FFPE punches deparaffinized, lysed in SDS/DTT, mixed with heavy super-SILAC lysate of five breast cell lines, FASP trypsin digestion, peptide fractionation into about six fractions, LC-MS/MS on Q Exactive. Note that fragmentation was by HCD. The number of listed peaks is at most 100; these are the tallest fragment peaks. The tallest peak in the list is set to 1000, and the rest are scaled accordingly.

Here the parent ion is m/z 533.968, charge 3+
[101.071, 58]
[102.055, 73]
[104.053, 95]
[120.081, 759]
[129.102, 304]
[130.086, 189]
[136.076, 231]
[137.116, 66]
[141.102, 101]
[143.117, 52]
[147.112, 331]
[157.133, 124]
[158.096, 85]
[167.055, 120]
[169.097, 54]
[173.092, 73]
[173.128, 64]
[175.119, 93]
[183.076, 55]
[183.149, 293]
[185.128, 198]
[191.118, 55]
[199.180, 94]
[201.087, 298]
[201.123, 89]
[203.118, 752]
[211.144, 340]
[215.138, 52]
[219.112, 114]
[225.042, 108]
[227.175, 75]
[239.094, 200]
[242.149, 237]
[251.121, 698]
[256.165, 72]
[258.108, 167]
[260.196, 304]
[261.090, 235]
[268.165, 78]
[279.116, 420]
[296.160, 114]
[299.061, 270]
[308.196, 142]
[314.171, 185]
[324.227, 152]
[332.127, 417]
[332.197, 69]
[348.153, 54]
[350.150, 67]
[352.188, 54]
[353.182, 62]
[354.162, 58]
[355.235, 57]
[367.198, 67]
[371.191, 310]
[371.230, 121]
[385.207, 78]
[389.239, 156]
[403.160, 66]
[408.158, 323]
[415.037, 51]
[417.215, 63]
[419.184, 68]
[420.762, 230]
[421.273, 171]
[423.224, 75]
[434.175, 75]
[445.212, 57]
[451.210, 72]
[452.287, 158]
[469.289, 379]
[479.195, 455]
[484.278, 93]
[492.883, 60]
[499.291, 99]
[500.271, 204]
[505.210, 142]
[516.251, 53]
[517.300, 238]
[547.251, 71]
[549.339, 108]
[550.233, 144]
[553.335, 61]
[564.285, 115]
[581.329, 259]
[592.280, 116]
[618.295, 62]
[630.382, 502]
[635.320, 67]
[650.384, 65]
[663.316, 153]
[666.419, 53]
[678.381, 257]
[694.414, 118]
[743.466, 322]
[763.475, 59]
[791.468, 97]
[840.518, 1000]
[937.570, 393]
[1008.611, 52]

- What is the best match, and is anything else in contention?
  FMEAIAPPLLQELK
ID confidence: near certain

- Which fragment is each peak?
  imm Q (101.071), imm E (102.055), imm M (104.053), imm F (120.081), y1-H2O (129.102), y1-NH3 (130.086), internal AP-CO (141.102), y1 (147.112), internal AI-CO (157.133), internal AP (169.097), internal EA-CO (173.092), internal EA-H2O (183.076), internal PL-CO (183.149), internal AI (185.128), internal LL-CO (199.180), internal EA (201.087), internal PL (211.144), internal LL (227.175), internal LQ (242.149), a2 (251.121), internal AIA (256.165), internal QE (258.108), y2 (260.196), internal ME (261.090), b2 (279.116), internal EAI-H2O (296.160), internal PPL (308.196), internal EAI (314.171), internal PLL (324.227), internal MEA (332.127), internal LQE-H2O (353.182), internal LLQ (355.235), internal LQE (371.191), y3-H2O (371.230), internal EAIA (385.207), y3 (389.239), b3 (408.158), y7²⁺ (420.762), internal MEAI (445.212), internal PLLQ (452.287), y8²⁺ (469.289), b4 (479.195), internal LLQE (484.278), y4-H2O (499.291), y4-NH3 (500.271), y4 (517.300), internal PPLLQ (549.339), a5 (564.285), internal PLLQE (581.329), b5 (592.280), y5 (630.382), a6 (635.320), b6 (663.316), internal PPLLQE (678.381), internal PLLQEL (694.414), y6 (743.466), y7 (840.518), y8 (937.570), y9 (1008.611)